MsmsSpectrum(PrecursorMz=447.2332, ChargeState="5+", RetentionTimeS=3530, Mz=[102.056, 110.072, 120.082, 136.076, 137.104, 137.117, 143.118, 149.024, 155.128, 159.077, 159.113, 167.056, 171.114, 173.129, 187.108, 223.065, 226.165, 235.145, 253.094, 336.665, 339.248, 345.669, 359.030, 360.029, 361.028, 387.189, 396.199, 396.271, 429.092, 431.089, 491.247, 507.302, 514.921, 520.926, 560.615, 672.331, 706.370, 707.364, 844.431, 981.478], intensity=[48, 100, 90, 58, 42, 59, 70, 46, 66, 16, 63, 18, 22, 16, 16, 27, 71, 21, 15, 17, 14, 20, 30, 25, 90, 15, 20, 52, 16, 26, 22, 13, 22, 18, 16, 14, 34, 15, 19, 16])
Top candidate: TGISHGHTVYVVHDGFEGLAK[+8.0142], secure, 99%
Modified residues: a heavy SILAC label on K21
Monoisotopic mass: 2231.1215 Da
Intensity explained: 62%
Cleavages seen: 10 of 20
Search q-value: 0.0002
Source protein: ATP-dependent 6-phosphofructokinase, liver type (PFKL, P17858)
Protein positions: 424-444
Measured neutral mass: 2231.130 Da
Explained peaks: 102.06 = Imm-E; 110.07 = Imm-H; 120.08 = Imm-F; 136.08 = Imm-Y; 137.12 = y1-H2O; 143.12 = internal-GI-CO; 155.13 = y1; 159.08 = b2; 171.11 = internal-GI; 226.17 = y2; 253.09 = internal-HD; 336.67 = b7-H2O++; 339.25 = y3; 345.67 = b7++; 387.19 = b8-H2O++; 396.20 = b8++; 396.27 = y4; 491.25 = y9++; 507.30 = y5-H2O; 520.93 = b15+++; 672.33 = b7-H2O; 844.43 = y8; 981.48 = y9

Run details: Taxon: Homo sapiens. Recorded for this sample: strain: SNU-16; material: cells; health: stomach cancer; fraction: fraction 6. The peptides result from digestion with trypsin. Instrument: Q Exactive, HCD.